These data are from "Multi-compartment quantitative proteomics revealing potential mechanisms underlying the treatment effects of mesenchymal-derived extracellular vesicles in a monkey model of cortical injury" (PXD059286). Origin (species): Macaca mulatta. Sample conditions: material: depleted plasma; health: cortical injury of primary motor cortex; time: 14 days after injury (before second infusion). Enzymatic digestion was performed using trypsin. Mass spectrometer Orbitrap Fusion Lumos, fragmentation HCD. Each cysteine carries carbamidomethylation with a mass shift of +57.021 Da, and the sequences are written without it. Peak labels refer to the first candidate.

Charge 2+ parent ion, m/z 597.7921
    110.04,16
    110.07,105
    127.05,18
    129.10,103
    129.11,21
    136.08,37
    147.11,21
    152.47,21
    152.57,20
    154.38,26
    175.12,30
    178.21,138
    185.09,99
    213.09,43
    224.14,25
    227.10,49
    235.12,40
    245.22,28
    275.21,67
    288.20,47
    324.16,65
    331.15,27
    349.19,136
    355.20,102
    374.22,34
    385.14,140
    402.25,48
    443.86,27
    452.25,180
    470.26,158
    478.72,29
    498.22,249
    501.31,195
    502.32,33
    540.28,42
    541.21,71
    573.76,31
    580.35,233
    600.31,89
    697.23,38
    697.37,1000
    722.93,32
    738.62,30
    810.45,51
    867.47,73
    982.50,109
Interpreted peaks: y6 at 697.37 | b5 at 498.22 | b4 at 385.14 | y6++ at 349.19 | y9 at 982.50 | a2 at 185.09 | y5 at 600.31 | y8 at 867.47 | int(PPE) at 324.16 | y7 at 810.45 | int(PE) at 227.10 | b2 at 213.09 | y10++ at 540.28 | y3 at 374.22 | y1 at 175.12
Sequences that fit:
* DPN[Deamidated]GLPPEAQR | firm
Mass error: +1.7 ppm | Bond coverage: 8 of 10 | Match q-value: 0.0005 | Measured neutral mass: 1193.570 Da | Residues the ladder does not order: P7-E8, A9-Q10